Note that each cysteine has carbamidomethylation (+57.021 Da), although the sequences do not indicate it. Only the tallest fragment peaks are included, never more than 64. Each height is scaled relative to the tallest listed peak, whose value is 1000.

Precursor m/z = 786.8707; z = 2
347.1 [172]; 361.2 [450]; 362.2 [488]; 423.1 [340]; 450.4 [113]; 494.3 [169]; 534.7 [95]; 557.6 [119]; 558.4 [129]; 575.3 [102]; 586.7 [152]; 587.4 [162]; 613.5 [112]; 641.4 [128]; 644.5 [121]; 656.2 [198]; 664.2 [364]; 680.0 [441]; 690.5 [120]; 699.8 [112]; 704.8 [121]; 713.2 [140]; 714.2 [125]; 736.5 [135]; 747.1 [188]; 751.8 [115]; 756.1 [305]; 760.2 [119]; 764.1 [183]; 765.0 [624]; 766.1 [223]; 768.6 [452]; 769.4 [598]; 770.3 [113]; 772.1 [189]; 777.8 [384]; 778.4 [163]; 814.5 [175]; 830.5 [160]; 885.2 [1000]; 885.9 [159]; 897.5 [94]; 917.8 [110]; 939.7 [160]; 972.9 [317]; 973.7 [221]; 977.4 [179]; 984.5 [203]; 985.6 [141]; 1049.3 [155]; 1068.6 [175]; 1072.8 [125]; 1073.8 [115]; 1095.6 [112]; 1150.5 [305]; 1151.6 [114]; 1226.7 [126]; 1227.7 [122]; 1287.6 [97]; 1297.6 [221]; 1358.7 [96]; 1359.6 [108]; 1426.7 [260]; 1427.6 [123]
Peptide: no peptide assigned
Precursor neutral mass: 1571.727 Da

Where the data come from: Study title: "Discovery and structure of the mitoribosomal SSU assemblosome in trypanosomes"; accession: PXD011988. Sample origin: Trypanosoma brucei brucei TREU927. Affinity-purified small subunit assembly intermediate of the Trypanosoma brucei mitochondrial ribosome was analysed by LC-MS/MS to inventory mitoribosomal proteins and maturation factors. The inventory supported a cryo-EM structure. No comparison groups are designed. Conditions of this sample: strain: TREU927; material: affinity-purified mitoribosomal small subunit assembly intermediate. Cleaved with trypsin. Recorded on LTQ Orbitrap Elite. Fragment tolerance: 0.5 m/z.